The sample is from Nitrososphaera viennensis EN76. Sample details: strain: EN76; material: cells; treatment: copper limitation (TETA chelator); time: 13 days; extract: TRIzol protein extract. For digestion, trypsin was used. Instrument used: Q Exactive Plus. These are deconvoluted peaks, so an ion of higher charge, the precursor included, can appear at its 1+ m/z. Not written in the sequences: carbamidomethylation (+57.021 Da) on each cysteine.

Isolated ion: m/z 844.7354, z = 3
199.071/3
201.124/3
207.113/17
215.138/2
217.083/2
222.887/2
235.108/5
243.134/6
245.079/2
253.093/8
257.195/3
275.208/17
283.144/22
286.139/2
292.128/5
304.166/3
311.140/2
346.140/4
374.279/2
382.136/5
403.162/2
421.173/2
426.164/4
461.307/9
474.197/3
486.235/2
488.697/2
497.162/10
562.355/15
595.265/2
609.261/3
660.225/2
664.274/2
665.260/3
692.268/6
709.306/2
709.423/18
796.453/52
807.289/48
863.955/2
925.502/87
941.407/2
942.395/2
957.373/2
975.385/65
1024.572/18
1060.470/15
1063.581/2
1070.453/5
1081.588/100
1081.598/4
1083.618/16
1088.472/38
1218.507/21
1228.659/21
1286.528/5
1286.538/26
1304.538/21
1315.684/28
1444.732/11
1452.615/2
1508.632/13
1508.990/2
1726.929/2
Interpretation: FYDEHDPALESFGVESFTSVKK (high, 99%)
PTMs: none; Calculated mass: 2531.1856 Da; Explained intensity: 87%; Source protein: 2,3-bisphosphoglycerate-dependent phosphoglycerate mutase (gpmB, A0A060HNI8); Position in protein: 108-129
Marked peaks: 199.071 is internal-ES-H2O, 207.113 is internal-SF-CO, 215.138 is internal-LE-CO, 217.083 is internal-ES, 235.108 is internal-SF, 243.134 is internal-LE, 253.093 is internal-HD, 257.195 is y2-H2O, 275.208 is y2, 283.144 is a2, 286.139 is internal-GVE, 292.128 is internal-SFG, 304.166 is internal-FGV, 311.140 is b2, 374.279 is y3, 382.136 is internal-DEH, 421.173 is internal-ESFG, 426.164 is b3, 461.307 is y4, 497.162 is internal-DEHD, 562.355 is y5, 609.261 is b10^2+, 664.274 is a5, 692.268 is b5, 709.423 is y6, 796.453 is y7, 807.289 is b6, 925.502 is y8, 957.373 is b8-H2O, 975.385 is b8, 1024.572 is y9, 1060.470 is a9, 1063.581 is y10-H2O, 1070.453 is b9-H2O, 1081.588 is y10, 1088.472 is b9, 1228.659 is y11, 1286.528 is b11-H2O, 1304.538 is b11, 1315.684 is y12, 1444.732 is y13, 1508.632 is b13